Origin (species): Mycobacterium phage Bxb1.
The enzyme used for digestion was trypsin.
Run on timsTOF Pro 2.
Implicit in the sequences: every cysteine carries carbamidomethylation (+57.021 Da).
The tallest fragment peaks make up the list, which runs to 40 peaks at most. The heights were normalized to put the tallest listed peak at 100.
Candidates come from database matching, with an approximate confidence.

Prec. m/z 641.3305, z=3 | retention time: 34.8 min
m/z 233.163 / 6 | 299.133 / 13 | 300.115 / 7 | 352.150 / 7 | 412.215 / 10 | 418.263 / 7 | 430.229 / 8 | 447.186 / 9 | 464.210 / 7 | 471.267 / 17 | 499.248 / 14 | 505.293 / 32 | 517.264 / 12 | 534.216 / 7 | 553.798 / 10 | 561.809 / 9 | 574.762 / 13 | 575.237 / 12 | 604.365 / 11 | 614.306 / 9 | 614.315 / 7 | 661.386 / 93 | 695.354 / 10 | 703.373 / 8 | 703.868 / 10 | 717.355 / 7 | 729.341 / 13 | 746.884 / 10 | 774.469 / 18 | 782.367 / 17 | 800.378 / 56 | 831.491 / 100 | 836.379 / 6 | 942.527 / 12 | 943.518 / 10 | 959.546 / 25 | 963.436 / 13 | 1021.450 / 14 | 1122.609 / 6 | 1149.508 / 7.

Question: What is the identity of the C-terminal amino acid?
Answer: Lysine, K.

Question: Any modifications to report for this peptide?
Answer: Yes; deamidation on N7.

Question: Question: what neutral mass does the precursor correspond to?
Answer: 1920.970 Da, found by subtracting 1.00728 from the m/z and multiplying the difference by 3.

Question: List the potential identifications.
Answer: {"TQSISPN(deam)AYQGLGVSGLTK": "98%"}

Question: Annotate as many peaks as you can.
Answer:
  418.263 y4
  505.293 y5
  604.365 y6
  661.386 y7
  774.469 y8
  831.491 y9
  959.546 y10
  1122.609 y11
  561.809 y11^2
  703.373 y14^2
  746.884 y15^2
  430.229 b4
  517.264 b5
  614.315 b6
  729.341 b7
  800.378 b8
  963.436 b9
  942.527 y10-NH3
  471.267 y10-H2O^2
  299.133 b3-H2O
  300.115 b3-NH3
  412.215 b4-H2O
  499.248 b5-H2O
  782.367 b8-H2O
  447.186 internal PN(deam)AY
  703.868 y14^2 M+1